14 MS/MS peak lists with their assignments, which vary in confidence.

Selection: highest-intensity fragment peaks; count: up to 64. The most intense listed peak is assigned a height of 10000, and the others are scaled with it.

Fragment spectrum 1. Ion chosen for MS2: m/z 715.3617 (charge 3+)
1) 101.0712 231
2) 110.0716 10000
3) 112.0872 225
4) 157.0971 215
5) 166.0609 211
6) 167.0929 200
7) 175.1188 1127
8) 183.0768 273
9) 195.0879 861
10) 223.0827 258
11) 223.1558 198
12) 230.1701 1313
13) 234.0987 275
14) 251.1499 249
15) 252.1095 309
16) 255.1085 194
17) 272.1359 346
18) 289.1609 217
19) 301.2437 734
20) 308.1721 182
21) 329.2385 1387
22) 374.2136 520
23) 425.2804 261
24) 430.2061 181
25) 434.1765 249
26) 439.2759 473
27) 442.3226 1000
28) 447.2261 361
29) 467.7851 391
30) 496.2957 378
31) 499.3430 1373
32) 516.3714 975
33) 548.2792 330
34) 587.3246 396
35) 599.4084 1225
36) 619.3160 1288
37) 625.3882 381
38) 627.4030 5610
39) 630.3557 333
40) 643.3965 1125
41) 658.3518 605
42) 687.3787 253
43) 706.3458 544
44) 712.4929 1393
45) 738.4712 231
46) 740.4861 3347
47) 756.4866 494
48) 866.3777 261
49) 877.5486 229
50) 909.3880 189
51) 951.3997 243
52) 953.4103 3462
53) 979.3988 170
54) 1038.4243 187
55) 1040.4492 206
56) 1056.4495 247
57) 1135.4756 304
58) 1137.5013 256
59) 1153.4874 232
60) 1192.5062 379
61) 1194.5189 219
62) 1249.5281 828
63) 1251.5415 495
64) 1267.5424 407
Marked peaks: 101.07 (imm. Q), 110.07 (imm. H), 112.09 (imm. R-17), 167.09 (internal-HG-28), 175.12 (y1), 195.09 (internal-HG), 223.16 (internal-LH-28), 230.17 (intact tag), 251.15 (internal-LH), 252.11 (internal-HGG), 272.14 (y2-17), 289.16 (y2), 301.24 (a1), 308.17 (internal-LHG), 329.24 (b1), 430.21 (y4-17), 439.28 (b6^2), 442.32 (b2), 447.23 (y4), 467.79 (b7^2), 496.30 (b8^2), 499.34 (b3), 548.28 (y5), 599.41 (a4), 619.32 (y6), 627.40 (b4), 706.35 (y7), 712.49 (a5), 740.49 (b5), 866.38 (y8), 877.55 (b6), 953.41 (y9), 1040.45 (y10), 1135.48 (y11-18), 1153.49 (y11), 1192.51 (y12-18), 1249.53 (y13-18), 1267.54 (y13)
Likeliest peptide: [+229.1629]-VLGQLHGGP[+15.9949]SSC[+57.0215]SATGTNR (confidence 70%)
Neutral mass: 2143.063 Da

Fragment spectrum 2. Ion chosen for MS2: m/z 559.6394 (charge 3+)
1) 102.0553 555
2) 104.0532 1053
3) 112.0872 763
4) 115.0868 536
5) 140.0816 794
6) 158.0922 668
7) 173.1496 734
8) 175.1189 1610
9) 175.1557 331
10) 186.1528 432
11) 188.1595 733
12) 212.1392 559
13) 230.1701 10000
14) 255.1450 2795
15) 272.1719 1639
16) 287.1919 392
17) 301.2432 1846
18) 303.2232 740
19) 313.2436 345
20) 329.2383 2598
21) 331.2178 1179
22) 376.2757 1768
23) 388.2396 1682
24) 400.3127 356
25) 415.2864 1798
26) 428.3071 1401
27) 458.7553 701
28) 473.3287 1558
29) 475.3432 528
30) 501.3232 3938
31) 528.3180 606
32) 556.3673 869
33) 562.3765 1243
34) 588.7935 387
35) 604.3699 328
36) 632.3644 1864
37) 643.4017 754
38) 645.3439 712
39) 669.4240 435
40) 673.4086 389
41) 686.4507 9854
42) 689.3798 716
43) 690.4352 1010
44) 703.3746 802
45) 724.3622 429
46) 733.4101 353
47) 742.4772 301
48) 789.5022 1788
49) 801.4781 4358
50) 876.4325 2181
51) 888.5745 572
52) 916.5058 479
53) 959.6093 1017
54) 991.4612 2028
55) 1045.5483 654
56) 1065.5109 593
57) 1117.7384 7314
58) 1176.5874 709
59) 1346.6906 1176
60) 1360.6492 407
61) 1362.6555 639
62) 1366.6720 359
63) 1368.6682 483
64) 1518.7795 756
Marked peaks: 102.06 (imm. E), 104.05 (imm. M), 112.09 (imm. R-17), 158.09 (y1-17), 175.12 (y1), 230.17 (intact tag), 255.15 (y2-17), 272.17 (y2), 303.22 (a1), 331.22 (b1), 388.24 (b2), 415.29 (internal-GK[+229.1629]), 458.76 (y6^2), 473.33 (a3), 501.32 (b3), 588.79 (y8^2), 604.37 (a4), 632.36 (b4), 645.34 (y9^2), 669.42 (y4-17), 686.45 (y4), 703.37 (b9^2), 801.48 (y5), 876.43 (b6), 916.51 (y6), 991.46 (b7), 1045.55 (y7), 1176.59 (y8), 1346.69 (y10)
Likeliest peptide: [+229.1629]-TGLMEDDGK[+229.1629]PR (confidence 99%)
Neutral mass: 1675.896 Da

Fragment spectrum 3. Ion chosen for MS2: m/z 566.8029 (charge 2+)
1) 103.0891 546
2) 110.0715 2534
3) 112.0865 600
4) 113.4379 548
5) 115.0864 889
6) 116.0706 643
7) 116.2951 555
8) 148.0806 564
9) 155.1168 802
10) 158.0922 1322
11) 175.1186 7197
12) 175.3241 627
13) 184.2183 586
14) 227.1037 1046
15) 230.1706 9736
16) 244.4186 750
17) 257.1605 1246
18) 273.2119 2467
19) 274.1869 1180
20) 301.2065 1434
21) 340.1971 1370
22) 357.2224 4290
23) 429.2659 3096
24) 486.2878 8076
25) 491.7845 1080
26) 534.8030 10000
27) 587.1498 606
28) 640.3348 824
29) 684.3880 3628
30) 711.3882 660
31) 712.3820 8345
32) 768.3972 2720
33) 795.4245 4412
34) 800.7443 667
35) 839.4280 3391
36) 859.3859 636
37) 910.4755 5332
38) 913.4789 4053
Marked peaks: 112.09 (imm. R-17), 158.09 (y1-17), 175.12 (y1), 230.17 (intact tag), 257.16 (y2-17), 273.21 (a1), 274.19 (y2), 301.21 (b1), 357.22 (y3-64), 429.27 (b3), 486.29 (b4), 534.80 (precursor-64^2), 684.39 (a6), 712.38 (b6), 768.40 (y8-64)
Likeliest peptide: [+229.1629]-AGAGPEM[+15.9949]VR (confidence 98%)
Neutral mass: 1131.591 Da

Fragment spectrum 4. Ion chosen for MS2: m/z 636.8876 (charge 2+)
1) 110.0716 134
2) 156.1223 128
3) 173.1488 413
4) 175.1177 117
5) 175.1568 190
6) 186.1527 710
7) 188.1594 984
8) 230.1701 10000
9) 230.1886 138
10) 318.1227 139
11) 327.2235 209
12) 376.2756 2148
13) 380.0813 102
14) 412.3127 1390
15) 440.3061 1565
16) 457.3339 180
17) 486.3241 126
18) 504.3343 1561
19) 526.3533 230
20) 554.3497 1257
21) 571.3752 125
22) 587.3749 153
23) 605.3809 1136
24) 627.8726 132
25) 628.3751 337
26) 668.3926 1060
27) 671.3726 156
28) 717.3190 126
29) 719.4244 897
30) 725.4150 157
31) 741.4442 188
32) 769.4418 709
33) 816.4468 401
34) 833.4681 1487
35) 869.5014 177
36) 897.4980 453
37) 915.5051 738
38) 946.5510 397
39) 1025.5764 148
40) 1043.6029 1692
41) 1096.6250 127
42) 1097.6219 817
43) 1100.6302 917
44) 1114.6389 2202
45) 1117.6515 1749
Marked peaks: 230.17 (intact tag), 327.22 (b1), 376.28 (y1), 412.31 (a2), 440.31 (b2), 486.32 (y2-18), 504.33 (y2), 526.35 (a3), 554.35 (b3), 587.37 (y3-18), 605.38 (y3), 628.38 (precursor-17^2), 668.39 (b4), 719.42 (y4), 741.44 (a5), 769.44 (b5), 816.45 (y5-17), 833.47 (y5), 869.50 (a6), 897.50 (b6), 946.55 (y6)
Likeliest peptide: [+229.1629]-PLNNTQK[+229.1629] (confidence 99%)
Neutral mass: 1271.761 Da

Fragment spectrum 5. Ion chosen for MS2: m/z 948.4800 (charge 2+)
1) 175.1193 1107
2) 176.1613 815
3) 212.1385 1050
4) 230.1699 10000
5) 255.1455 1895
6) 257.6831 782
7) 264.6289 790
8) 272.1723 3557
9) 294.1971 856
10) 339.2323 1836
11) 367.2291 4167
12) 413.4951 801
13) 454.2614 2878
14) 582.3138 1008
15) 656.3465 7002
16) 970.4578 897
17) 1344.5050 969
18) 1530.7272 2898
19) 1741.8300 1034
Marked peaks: 175.12 (y1), 230.17 (intact tag), 255.15 (y2-17), 272.17 (y2), 339.23 (a1), 367.23 (b1), 454.26 (b2), 582.31 (b3), 656.35 (y6)
Likeliest peptide: [+229.1629]-HSQSTNQLDVGNNPR (confidence 90%)
Neutral mass: 1894.945 Da

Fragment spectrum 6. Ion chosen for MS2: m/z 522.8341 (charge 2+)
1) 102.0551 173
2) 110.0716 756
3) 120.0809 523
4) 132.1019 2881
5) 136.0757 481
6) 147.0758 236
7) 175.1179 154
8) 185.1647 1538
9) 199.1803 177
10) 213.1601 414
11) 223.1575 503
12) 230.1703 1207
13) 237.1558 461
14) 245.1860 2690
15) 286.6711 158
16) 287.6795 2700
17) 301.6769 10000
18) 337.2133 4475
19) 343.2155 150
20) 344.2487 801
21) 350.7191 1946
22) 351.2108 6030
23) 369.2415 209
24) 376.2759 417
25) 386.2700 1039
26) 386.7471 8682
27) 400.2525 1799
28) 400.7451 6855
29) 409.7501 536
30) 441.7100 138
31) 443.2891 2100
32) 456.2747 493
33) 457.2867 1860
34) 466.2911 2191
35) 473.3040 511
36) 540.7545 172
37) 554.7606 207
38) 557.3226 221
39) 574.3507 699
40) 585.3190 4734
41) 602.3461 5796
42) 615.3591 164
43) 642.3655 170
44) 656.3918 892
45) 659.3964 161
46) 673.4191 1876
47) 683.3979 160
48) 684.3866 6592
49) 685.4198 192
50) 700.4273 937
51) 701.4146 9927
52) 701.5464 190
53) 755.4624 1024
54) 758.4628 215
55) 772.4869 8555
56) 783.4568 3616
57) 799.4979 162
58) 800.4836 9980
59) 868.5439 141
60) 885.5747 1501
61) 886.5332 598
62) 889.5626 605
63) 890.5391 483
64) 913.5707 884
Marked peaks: 102.06 (imm. E), 132.10 (y1), 185.16 (internal-VI-28), 213.16 (internal-VI), 230.17 (intact tag), 245.19 (y2), 351.21 (b4^2), 386.27 (b1), 400.75 (b5^2), 456.27 (b2-17), 457.29 (b6^2), 473.30 (b2), 574.35 (a3), 585.32 (b3-17), 602.35 (b3), 659.40 (y6), 673.42 (a4), 683.40 (b4-18), 684.39 (b4-17), 701.41 (b4), 772.49 (a5), 783.46 (b5-17), 800.48 (b5), 885.57 (a6), 913.57 (b6)
Likeliest peptide: [+229.1629]-RSEVVIL (confidence 99%)
Neutral mass: 1043.654 Da

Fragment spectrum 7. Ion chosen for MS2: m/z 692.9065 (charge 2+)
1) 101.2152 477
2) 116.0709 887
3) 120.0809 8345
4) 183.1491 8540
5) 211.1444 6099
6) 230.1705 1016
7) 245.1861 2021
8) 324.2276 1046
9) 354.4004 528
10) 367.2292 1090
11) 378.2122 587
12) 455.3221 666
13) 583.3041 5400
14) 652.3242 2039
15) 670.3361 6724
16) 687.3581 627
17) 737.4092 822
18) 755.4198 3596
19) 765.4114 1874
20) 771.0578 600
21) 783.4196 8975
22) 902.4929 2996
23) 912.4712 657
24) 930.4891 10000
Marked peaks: 120.08 (imm. F), 183.15 (internal-PI-28), 211.14 (internal-PI), 230.17 (intact tag), 245.19 (y2), 324.23 (internal-PIL), 367.23 (b1), 455.32 (y4), 583.30 (b3), 652.32 (b4-18), 670.34 (b4), 755.42 (a5), 765.41 (b5-18), 783.42 (b5), 902.49 (a6), 912.47 (b6-18), 930.49 (b6)
Likeliest peptide: [+229.1629]-HTDSLFPILL (confidence 99%)
Neutral mass: 1383.798 Da

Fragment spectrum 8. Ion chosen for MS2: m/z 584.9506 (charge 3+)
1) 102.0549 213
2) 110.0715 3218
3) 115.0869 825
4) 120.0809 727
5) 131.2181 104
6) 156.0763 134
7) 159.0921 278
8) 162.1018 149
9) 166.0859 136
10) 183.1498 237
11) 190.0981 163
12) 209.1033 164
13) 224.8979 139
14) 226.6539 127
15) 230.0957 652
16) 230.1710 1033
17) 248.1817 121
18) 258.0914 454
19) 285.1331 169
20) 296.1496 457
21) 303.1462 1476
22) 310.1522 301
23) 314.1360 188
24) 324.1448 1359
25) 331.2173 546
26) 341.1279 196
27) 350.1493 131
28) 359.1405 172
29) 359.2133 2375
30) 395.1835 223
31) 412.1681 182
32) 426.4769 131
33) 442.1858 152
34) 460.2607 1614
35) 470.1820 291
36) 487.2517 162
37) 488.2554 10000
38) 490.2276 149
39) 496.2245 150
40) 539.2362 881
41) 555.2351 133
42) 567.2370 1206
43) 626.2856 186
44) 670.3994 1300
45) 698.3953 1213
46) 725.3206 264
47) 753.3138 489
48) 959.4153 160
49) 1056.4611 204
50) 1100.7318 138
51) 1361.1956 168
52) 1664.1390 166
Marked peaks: 102.05 (imm. E), 110.07 (imm. H), 120.08 (imm. F), 159.09 (imm. W), 166.09 (y1), 209.10 (internal-AH), 230.10 (internal-PC[+57.0215]-28), 230.17 (intact tag), 258.09 (internal-PC[+57.0215]), 285.13 (y2-18), 296.15 (internal-HW-28), 303.15 (y2), 310.15 (internal-TAH), 324.14 (internal-HW), 331.22 (a1), 341.13 (internal-PC[+57.0215]T-18), 359.14 (internal-PC[+57.0215]T), 359.21 (b1), 395.18 (internal-AHW), 460.26 (a2), 470.18 (internal-C[+57.0215]TAH), 488.26 (b2), 567.24 (internal-PC[+57.0215]TAH), 626.29 (y4), 670.40 (a4), 698.40 (b4), 753.31 (internal-PC[+57.0215]TAHW)
Likeliest peptide: [+229.1629]-EEPIPC[+57.0215]TAHWHF (confidence 99%)
Neutral mass: 1751.830 Da

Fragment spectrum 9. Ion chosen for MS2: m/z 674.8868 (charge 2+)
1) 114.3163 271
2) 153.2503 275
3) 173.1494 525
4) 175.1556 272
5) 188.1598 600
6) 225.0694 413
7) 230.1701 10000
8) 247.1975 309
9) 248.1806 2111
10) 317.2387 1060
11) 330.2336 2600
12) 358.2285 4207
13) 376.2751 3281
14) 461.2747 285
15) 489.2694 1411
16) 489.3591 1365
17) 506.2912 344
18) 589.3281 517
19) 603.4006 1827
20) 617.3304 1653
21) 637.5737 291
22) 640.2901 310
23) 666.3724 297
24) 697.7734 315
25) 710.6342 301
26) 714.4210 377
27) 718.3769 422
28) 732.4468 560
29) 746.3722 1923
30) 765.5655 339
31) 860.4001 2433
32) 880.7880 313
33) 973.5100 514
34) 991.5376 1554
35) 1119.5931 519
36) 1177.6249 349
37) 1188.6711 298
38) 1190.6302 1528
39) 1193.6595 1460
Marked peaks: 230.17 (intact tag), 330.23 (a1), 358.23 (b1), 376.28 (y1), 461.27 (a2), 489.27 (b2), 489.36 (y2), 589.33 (a3), 603.40 (y3), 617.33 (b3), 666.37 (precursor-17^2), 714.42 (y4-18), 718.38 (a4), 732.45 (y4), 746.37 (b4), 860.40 (b5), 973.51 (b6), 991.54 (y6)
Likeliest peptide: [+229.1629]-QMQENLK[+229.1629] (confidence 99%)
Neutral mass: 1347.759 Da

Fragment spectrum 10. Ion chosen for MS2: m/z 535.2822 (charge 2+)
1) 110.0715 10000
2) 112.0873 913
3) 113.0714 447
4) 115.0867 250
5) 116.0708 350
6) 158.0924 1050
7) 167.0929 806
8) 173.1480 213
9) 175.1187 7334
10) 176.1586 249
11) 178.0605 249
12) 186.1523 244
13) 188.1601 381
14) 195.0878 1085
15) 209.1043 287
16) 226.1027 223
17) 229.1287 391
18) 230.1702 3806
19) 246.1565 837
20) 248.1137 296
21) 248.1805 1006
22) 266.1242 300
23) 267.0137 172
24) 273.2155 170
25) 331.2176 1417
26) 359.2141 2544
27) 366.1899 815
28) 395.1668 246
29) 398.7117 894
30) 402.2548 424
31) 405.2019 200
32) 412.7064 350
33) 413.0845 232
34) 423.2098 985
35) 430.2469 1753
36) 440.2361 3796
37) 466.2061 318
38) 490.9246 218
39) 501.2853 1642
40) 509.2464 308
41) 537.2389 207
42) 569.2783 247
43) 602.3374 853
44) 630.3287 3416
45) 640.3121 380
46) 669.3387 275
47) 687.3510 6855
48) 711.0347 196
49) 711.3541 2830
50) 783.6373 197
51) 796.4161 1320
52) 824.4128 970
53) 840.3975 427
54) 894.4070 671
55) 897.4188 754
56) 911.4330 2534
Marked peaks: 110.07 (imm. H), 112.09 (imm. R-17), 158.09 (y1-17), 167.09 (internal-GH-28), 175.12 (y1), 195.09 (internal-GH), 209.10 (internal-HA), 229.13 (y2-17), 230.17 (intact tag), 246.16 (y2), 266.12 (internal-GHA), 331.22 (a1), 359.21 (b1), 366.19 (y3-17), 395.17 (internal-AEGH), 402.25 (a2), 412.71 (b6^2), 423.21 (y4-17), 430.25 (b2), 440.24 (y4), 501.29 (b3), 569.28 (y5), 602.34 (a4), 630.33 (b4), 640.31 (y6), 669.34 (b5-18), 687.35 (b5), 711.35 (y7), 796.42 (a6), 824.41 (b6)
Likeliest peptide: [+229.1629]-EAAEGHAR (confidence 99%)
Neutral mass: 1068.550 Da

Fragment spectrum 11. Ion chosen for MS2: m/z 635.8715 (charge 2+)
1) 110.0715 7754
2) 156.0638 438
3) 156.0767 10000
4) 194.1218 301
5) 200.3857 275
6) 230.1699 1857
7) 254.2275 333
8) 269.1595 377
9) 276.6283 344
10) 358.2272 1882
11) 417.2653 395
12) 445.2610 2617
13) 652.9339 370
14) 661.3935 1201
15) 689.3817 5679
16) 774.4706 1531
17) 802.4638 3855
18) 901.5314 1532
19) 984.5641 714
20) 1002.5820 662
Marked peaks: 110.07 (imm. H), 156.08 (y1), 230.17 (intact tag), 269.16 (y2), 358.23 (b1), 417.27 (a2), 445.26 (b2), 689.38 (b4), 774.47 (a5), 802.46 (b5), 901.53 (b6), 984.56 (b7-18), 1002.58 (b7)
Likeliest peptide: [+229.1629]-QSPFLVTLH (confidence 99%)
Neutral mass: 1269.728 Da

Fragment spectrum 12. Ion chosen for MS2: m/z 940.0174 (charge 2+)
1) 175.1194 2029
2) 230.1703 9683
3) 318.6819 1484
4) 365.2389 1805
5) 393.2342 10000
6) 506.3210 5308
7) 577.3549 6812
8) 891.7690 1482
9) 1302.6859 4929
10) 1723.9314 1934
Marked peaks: 175.12 (y1), 230.17 (intact tag), 365.24 (a1), 393.23 (b1), 506.32 (b2), 577.35 (b3), 1302.69 (y11)
Likeliest peptide: [+229.1629]-YLAPEVLLNQGYNR (confidence 90%)
Neutral mass: 1878.020 Da

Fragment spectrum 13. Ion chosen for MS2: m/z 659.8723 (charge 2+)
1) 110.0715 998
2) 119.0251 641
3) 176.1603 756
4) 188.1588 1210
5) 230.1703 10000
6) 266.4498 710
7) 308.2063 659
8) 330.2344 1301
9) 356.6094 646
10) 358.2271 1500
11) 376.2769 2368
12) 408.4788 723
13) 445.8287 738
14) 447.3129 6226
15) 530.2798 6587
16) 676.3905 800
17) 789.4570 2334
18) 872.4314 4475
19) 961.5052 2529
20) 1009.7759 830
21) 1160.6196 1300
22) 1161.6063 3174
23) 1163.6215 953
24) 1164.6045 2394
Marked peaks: 230.17 (intact tag), 330.23 (a1), 358.23 (b1), 376.28 (y1), 447.31 (y2), 530.28 (b3), 676.39 (y4), 789.46 (y5), 872.43 (b6), 961.51 (y7)
Likeliest peptide: [+229.1629]-QGDLNDAK[+229.1629] (confidence 98%)
Neutral mass: 1317.730 Da

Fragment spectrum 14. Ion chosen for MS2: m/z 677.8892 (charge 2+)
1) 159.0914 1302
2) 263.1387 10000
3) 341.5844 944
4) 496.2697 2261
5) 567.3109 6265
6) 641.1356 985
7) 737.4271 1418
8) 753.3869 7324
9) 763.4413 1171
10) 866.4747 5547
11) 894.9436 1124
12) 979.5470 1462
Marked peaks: 159.09 (imm. W), 263.14 (y2), 496.27 (b2), 567.31 (b3), 753.39 (b4), 866.47 (b5), 979.55 (b6)
Likeliest peptide: [+229.1629]-HEAWLLLPF (confidence 99%)
Neutral mass: 1353.764 Da

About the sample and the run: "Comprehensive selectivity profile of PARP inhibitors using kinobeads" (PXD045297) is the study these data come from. Organism of origin: Homo sapiens. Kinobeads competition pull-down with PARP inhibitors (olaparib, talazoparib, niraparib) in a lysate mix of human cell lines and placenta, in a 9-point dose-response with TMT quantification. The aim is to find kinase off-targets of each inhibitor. Lysate mix (HEK293, K-562, placenta, HepG2) incubated with kinobeads and inhibitor dose series (30 uM start, 5-fold dilution); TMT labelled, no offline fractionation, Orbitrap LC-MS/MS. Protease used: trypsin.